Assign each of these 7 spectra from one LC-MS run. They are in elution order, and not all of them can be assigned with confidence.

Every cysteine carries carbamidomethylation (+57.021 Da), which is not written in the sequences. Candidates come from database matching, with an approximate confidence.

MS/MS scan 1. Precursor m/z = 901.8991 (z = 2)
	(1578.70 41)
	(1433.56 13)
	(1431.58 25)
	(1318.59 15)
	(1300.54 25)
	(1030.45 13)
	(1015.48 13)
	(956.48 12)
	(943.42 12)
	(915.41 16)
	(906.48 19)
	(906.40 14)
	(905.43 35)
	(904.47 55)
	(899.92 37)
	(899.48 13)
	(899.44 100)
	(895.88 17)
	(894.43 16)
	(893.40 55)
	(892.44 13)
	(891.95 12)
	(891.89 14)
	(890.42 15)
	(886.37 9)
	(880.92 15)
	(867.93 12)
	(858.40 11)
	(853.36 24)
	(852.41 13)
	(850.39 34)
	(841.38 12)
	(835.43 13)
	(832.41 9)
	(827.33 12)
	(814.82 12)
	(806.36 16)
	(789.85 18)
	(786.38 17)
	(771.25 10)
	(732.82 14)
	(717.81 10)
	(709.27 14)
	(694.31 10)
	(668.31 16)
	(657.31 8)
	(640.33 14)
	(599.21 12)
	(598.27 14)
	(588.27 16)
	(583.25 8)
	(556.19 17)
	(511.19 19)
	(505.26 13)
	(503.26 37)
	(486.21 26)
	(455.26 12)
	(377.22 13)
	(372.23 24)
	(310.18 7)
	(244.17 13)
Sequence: SHNFTVSSMHGDMPQK (98%)
Identified fragments: 372.23 is y_3, 486.21 is b_4, 503.26 is y_4, 657.31 is y_6-H2O, 668.31 is b_6-H2O, 789.85 is y_14²⁺, 858.40 is y_15²⁺, 893.40 is precursor-NH3²⁺, 943.42 is y_8, 1030.45 is y_9, 1300.54 is b_12, 1431.58 is b_13, 1578.70 is y_14

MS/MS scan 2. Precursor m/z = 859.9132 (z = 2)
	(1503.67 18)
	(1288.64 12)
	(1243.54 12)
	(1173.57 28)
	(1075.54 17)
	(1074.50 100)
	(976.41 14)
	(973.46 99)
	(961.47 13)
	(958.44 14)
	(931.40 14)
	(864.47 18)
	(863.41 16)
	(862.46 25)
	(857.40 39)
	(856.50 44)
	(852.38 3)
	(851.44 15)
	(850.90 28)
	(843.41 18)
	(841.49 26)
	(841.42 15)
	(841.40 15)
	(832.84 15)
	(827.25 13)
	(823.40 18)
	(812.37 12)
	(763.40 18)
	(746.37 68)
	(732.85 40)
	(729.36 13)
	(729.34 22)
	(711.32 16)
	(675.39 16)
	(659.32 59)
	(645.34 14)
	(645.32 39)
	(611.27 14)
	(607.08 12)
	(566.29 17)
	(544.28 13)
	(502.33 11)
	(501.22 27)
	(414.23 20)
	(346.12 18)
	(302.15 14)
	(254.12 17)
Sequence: SKDTNVTPDDDVSGIR (90%)
Identified fragments: 645.32 is b_6, 729.34 is b_7-NH3, 746.37 is b_7, 843.41 is b_8, 850.90 is precursor-H2O²⁺, 958.44 is b_9, 973.46 is y_9, 1074.50 is y_10, 1173.57 is y_11, 1503.67 is y_14

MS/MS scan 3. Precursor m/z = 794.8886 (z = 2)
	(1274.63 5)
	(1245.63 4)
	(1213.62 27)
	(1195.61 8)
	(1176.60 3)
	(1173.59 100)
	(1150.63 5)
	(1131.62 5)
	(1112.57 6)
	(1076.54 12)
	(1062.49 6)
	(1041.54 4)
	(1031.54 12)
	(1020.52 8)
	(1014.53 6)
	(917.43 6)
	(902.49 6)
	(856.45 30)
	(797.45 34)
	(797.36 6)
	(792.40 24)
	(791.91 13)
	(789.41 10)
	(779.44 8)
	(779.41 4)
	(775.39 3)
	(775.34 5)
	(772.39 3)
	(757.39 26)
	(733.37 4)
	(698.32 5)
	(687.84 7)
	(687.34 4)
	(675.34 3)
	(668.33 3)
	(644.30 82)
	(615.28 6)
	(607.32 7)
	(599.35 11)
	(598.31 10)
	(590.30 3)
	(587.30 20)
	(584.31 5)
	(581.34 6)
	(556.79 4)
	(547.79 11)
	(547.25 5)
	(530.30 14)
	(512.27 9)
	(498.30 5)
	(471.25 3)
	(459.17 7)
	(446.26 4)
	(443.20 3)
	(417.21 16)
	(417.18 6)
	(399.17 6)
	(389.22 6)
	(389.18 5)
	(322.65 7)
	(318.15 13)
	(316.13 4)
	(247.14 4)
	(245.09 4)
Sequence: VDEDVELDEEKLR (90%)
Identified fragments: 459.17 is b_4, 687.84 is y_11²⁺, 789.41 is y_6, 902.49 is y_7, 1031.54 is y_8, 1245.63 is y_10

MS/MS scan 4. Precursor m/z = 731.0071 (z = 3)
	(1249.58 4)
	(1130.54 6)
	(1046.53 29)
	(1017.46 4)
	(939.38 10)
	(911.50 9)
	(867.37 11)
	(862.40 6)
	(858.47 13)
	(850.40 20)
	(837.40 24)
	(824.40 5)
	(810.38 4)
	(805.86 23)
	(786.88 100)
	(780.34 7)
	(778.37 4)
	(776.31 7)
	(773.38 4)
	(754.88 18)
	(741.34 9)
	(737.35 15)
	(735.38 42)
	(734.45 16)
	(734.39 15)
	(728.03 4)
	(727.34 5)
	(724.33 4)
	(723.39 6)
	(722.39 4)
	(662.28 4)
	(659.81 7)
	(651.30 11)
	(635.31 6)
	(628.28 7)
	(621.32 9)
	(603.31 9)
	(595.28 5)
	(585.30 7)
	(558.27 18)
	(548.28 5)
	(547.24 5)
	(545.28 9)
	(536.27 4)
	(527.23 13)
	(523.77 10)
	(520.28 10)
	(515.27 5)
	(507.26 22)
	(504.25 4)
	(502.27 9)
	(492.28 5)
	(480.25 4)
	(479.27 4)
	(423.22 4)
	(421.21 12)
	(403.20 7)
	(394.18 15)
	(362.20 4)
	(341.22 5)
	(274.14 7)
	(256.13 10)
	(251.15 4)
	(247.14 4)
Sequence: ELGAHTLVCSALYNDADGER (90%)
Identified fragments: 547.24 is y_5, 662.28 is y_6, 722.39 is b_7, 776.31 is y_7, 939.38 is y_8
Looks chimeric with: SSVFVTPPQGM(ox)PVSQSWSQK (3+, m/z 731.69): 274.14 is b_3, 362.20 is y_3, 421.21 is b_4, 520.28 is b_5, 548.28 is y_4, 621.32 is b_6, 635.31 is y_5, 1046.53 is y_9

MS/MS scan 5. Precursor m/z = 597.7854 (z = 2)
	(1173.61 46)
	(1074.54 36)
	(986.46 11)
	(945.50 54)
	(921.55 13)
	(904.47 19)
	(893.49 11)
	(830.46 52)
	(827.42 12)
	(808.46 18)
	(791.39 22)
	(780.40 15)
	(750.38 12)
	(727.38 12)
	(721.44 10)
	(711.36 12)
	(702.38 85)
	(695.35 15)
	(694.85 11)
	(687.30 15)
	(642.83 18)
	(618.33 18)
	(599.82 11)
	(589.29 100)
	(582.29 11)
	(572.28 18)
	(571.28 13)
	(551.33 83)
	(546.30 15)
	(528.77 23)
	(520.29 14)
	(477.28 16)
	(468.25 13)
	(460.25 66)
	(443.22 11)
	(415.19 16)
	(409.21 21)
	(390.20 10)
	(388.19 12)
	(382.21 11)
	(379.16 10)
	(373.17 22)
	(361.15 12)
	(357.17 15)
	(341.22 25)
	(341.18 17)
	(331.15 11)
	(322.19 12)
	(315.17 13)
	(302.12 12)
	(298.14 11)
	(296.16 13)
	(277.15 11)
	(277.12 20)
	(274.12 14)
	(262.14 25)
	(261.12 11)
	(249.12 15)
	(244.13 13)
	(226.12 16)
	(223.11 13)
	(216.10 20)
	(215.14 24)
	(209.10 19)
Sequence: AHIWDYFDK (90%)
Identified fragments: 209.10 is b_2, 244.13 is y_2-H2O, 262.14 is y_2, 322.19 is b_3, 409.21 is y_3, 572.28 is y_4, 687.30 is y_5, 986.46 is y_7

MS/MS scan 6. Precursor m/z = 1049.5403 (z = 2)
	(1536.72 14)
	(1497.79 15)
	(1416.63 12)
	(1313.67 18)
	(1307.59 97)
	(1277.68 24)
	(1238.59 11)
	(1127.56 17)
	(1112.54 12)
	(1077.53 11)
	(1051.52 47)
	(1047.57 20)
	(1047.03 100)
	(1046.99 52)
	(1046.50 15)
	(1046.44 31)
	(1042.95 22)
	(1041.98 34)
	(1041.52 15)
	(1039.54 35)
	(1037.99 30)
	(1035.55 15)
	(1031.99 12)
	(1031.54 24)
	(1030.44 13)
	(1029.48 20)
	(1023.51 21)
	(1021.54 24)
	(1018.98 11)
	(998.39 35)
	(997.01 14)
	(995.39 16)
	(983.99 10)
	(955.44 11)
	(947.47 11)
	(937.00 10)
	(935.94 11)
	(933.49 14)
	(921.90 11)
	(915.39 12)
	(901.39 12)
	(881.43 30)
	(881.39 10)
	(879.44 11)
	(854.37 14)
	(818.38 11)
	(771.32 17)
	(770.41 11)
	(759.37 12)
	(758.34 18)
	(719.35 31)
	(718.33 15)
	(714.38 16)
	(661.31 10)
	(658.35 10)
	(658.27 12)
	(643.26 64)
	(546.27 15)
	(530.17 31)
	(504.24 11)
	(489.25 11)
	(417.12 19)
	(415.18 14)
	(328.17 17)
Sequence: MADALVIAHVGGTALWESTR (60%)
Identified fragments: 714.38 is b_7, 1021.54 is b_10, 1077.53 is y_10, 1313.67 is y_12, 1497.79 is y_14

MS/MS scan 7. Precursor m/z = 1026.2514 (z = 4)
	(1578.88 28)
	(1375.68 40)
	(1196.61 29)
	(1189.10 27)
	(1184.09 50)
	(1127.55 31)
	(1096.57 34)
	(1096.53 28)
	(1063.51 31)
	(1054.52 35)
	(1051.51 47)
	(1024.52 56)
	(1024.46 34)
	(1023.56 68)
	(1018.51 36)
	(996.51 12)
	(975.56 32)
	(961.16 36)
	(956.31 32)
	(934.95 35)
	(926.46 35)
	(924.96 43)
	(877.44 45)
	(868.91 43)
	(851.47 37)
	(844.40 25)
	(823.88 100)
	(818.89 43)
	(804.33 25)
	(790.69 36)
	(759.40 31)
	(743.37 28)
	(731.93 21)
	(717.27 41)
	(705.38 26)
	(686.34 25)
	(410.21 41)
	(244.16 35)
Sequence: VFYYLGELNDSLSYALGAGSLFDVSEDSDYIHTLLSK (60%)
Identified fragments: 410.21 is b_3, 686.34 is b_5, 743.37 is b_6, 934.95 is y_16²⁺, 1054.52 is y_19-H2O²⁺, 1063.51 is y_19²⁺, 1127.55 is y_21²⁺, 1184.09 is y_22²⁺

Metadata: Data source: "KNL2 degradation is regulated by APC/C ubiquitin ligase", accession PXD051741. Derived from Arabidopsis thaliana. Sample conditions: extract: IgG bead affinity purification, in-gel tryptic digest. The digestion used trypsin. Tandem mass spectra were obtained on maXis.